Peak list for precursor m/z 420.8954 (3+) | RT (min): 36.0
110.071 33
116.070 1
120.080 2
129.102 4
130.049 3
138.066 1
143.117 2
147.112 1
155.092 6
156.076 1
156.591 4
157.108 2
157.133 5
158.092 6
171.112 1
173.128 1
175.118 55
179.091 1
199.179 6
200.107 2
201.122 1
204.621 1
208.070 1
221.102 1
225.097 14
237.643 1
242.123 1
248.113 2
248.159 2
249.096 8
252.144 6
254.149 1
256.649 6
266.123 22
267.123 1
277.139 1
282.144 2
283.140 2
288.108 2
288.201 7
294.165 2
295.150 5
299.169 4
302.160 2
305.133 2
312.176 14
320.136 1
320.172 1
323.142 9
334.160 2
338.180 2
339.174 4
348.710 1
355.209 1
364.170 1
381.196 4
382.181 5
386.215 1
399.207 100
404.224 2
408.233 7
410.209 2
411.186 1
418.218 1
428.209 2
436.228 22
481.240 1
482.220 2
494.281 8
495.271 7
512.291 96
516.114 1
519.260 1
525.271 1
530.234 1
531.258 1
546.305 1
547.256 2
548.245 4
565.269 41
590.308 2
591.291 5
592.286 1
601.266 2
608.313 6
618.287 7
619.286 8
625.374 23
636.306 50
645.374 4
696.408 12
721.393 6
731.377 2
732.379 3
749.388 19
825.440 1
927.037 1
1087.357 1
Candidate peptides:
1. HQGLEALLSHR (99%)
Mods: none
Formula: C54H89N19O16
Intensity explained: 84%
Bond coverage: 9 of 10
Species: Homo sapiens
Neutral mass: 1259.664 Da
Residues whose order the peaks leave open: H1-Q2
Fragment matches: 175.12: y1, 312.18: y2, 156.59: y2^2+, 399.21: y3, 200.11: y3^2+, 512.29: y4, 256.65: y4^2+, 625.37: y5, 696.41: y6, 348.71: y6^2+, 266.12: b2, 323.14: b3, 436.23: b4, 565.27: b5, 283.14: b5^2+, 636.31: b6, 749.39: b7, 157.11: y1-18, 158.09: y1-17, 294.17: y2-18, 381.20: y3-18, 382.18: y3-17, 494.28: y4-18, 404.22: y7-18^2+, 248.11: b2-18, 249.10: b2-17, 305.13: b3-18, 418.22: b4-18, 547.26: b5-18, 548.25: b5-17, 619.29: b6-17, 731.38: b7-18, 295.15: a3, 408.23: a4, 608.31: a6, 721.39: a7, 143.12: int(GL-28), 171.11: int(GL), 173.13: int(LS-28), 201.12: int(LS), 225.10: int(SH), 299.17: int(QGL), 320.17: int(LSH-18), 338.18: int(LSH), 428.21: int(QGLE), 110.07: imm H

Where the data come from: Biological source: Homo sapiens. Fragmentation by HCD.